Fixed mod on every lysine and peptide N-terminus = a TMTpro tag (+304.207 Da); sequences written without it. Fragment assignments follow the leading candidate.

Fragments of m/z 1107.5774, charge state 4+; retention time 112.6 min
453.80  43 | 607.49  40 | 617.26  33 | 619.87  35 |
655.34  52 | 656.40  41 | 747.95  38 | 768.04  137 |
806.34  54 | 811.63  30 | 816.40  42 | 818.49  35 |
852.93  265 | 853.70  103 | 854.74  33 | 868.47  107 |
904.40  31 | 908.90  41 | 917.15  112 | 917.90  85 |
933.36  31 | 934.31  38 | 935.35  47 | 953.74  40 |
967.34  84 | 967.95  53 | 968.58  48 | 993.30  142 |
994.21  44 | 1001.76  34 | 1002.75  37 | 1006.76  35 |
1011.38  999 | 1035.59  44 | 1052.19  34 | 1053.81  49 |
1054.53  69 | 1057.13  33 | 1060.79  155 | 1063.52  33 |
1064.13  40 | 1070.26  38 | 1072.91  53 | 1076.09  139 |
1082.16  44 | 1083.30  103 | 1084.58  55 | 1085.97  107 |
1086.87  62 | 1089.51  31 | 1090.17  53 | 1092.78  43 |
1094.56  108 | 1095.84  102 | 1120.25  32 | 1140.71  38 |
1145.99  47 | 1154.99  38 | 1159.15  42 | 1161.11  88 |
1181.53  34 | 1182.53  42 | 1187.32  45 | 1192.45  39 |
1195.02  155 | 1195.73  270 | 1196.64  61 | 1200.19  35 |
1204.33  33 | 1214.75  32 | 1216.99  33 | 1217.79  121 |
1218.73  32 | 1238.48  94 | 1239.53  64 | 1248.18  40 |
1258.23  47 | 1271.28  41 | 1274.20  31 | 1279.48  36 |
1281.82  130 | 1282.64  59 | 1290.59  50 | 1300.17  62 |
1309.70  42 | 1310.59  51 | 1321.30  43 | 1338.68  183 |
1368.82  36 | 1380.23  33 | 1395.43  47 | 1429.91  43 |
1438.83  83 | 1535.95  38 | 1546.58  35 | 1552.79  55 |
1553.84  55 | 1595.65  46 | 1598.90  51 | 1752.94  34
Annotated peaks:
- 607.49: y2 +KR
- 852.93: y12²⁺
- 917.15: y13²⁺ +Q
- 1011.38: y15²⁺ +ST
- 1060.79: y16²⁺ +V
- 1161.11: y18²⁺ +VT
- 1217.79: y19²⁺ +N
- 1281.82: y20²⁺ +Q
- 806.34: b5
- 935.35: b6 +E
- 1238.48: b9 +M[Oxidation]GV
- 1309.70: b10 +A
- 1552.79: b13 +GSV
- 1752.94: b15 +SL
- 1195.02: b21-H2O²⁺
- 1338.68: y21²⁺ or a11
- 1239.53: b9 isotope
- 1553.84: b13 isotope
Candidate peptides: {"DSEGLEM[Oxidation]GVAGSVSLLQNVTVSTQPISSLDWSPDKR": "confident"}
Mods: oxidation on M7; Elemental formula: C178[13C]14H314N46[15N]4O66S; Bond coverage: 14 of 35; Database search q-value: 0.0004; Protein: Dynein axonemal assembly factor 10 (Dnaaf10, Q8BGF3); Taxon: Mus musculus; Stretches of unproven order: D1-L5, M7-V9, G11-V13, S14-L15, V19-T20, S22-T23, P25-D34, K35-R36

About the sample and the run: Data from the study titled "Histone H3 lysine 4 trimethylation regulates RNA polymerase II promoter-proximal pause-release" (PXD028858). The sample was sourced from Mus musculus. Proteolysis: trypsin. Instrument = Orbitrap Fusion Lumos; fragmentation = CID. Fragment masses are of low resolution, good to about 0.5 m/z.